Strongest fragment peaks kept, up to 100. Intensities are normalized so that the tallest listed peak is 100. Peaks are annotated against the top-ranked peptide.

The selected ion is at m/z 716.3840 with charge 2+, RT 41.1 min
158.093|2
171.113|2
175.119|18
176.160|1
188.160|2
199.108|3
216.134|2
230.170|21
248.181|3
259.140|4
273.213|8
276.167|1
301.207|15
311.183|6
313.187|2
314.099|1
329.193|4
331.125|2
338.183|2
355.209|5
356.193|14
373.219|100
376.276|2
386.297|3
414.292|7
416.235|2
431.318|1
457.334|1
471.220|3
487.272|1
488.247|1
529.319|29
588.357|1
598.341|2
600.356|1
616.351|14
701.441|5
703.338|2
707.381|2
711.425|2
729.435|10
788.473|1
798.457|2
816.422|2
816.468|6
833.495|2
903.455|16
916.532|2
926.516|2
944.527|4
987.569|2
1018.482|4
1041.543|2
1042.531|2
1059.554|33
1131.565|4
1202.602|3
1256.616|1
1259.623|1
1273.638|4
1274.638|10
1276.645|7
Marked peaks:
175.12,y1
276.17,y2
373.22,y3
488.25,y4
703.34,y6
816.42,y7
903.46,y8
1018.48,y9
1131.57,y10
301.21,b1
414.29,b2
529.32,b3
616.35,b4
729.44,b5
816.47,b6
944.53,b7
1059.55,b8
158.09,y1-NH3
259.14,y2-NH3
355.21,y3-H2O
356.19,y3-NH3
471.22,y4-NH3
598.34,b4-H2O
711.43,b5-H2O
798.46,b6-H2O
926.52,b7-H2O
1041.54,b8-H2O
1042.53,b8-NH3
273.21,a1
386.30,a2
588.36,a4
701.44,a5
788.47,a6
916.53,a7
707.38,precursor-H2O++
171.11,internal PT-CO
199.11,internal PT
331.13,internal SQD
230.17,intact tag
Top candidate: [TMT6plex]-ALDSLSQDPTR - confident, 99%
Chemical formula: C57[13C]4H103N16[15N]O22 | Intensity explained: 85% | Bond coverage: 10 of 10 | Protein: carboxylesterase (alpha-Est5, A0A0B4K6V8)

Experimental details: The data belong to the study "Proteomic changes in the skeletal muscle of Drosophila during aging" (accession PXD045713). Organism(s): Drosophila melanogaster. The protease used was trypsin. Spectra were recorded on Orbitrap Fusion using HCD fragmentation.